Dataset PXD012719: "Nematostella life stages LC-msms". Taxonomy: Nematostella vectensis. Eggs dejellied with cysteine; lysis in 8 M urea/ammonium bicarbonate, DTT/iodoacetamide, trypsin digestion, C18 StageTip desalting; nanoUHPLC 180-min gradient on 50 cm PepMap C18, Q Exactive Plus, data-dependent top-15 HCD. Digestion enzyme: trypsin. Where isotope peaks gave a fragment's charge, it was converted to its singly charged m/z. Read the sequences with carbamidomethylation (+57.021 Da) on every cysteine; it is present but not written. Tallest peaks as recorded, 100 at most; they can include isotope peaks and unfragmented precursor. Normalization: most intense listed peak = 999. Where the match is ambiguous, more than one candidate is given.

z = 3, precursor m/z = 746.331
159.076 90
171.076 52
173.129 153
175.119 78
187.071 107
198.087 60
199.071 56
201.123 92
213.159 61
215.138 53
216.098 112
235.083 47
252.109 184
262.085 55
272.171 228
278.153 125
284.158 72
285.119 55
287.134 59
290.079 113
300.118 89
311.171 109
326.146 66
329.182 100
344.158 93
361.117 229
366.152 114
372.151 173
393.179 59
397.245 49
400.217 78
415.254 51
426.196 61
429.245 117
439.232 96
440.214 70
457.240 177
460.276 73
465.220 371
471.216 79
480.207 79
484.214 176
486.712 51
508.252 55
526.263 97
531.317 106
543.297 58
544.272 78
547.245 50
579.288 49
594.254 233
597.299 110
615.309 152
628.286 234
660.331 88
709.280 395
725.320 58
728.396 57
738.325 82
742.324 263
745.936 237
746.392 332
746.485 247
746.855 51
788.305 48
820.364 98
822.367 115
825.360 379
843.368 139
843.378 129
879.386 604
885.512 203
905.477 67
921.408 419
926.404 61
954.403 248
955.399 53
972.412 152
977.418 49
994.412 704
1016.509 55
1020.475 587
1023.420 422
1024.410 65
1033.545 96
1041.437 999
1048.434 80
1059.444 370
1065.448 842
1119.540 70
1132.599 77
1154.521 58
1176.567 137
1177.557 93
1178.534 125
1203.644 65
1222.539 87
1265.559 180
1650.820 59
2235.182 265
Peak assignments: 278.153 -> y2, 393.179 -> y3, 480.207 -> y4, 594.254 -> y5, 709.280 -> y6, 822.367 -> y7, 879.386 -> y8, 994.412 -> y9, 1065.448 -> y10, 1178.534 -> y11, 1265.559 -> y12, 252.109 -> b2, 366.152 -> b3, 465.220 -> b4, 628.286 -> b5, 742.324 -> b6, 843.378 -> b7, 972.412 -> b8, 486.712 -> b8++, 1059.444 -> b9, 235.083 -> b2-NH3, 825.360 -> b7-H2O, 954.403 -> b8-H2O, 1041.437 -> b9-H2O, 1154.521 -> b10-H2O, 159.076 -> internal AD-CO, 173.129 -> internal SI-CO, 187.071 -> internal AD, 198.087 -> internal NT-H2O, 201.123 -> internal SI, 216.098 -> internal NT, 955.399 -> b8-H2O iso1
First choice: NHNVYNTESIADGLDNSDMK
ID confidence: firm, 99%
Theoretical neutral mass: 2235.9702 Da; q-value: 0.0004; Source protein: Fibrinogen C-terminal domain-containing protein (NEMVEDRAFT_v1g248548, A7T1U4); Measured neutral mass: 2235.971 Da; Residues the ladder does not order: N1-H2, M19-K20